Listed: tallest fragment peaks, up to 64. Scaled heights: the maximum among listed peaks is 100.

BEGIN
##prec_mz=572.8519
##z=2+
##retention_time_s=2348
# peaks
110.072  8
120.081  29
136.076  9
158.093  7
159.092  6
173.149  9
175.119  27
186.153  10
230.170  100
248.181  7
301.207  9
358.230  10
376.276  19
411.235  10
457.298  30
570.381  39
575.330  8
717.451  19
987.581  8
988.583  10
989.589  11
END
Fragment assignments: 120.081 [imm. F], 158.093 [y_1-NH3], 175.119 [y_1], 230.170 [intact tag], 301.207 [b_1], 358.230 [b_2], 411.235 [y_4-NH3], 457.298 [b_3], 570.381 [b_4], 575.330 [y_5], 717.451 [b_5]
Best hit: [+229.1629]-AGVIFPVGR, probability 0.99
PTMs: a TMT 6/10/11-plex tag on the N-terminus; Molecular formula: C51[13C]4H90N13[15N]O12; Mass error: -6.5 ppm; Bonds covered: 6 of 8; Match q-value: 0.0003; Precursor neutral mass: 1143.689 Da

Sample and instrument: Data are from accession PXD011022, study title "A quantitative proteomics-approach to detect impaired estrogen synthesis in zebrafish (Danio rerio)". Taxonomy: Danio rerio. Sample conditions: material: testis; time: 21 days exposure. Proteins were digested with trypsin. The spectra were recorded on Q Exactive.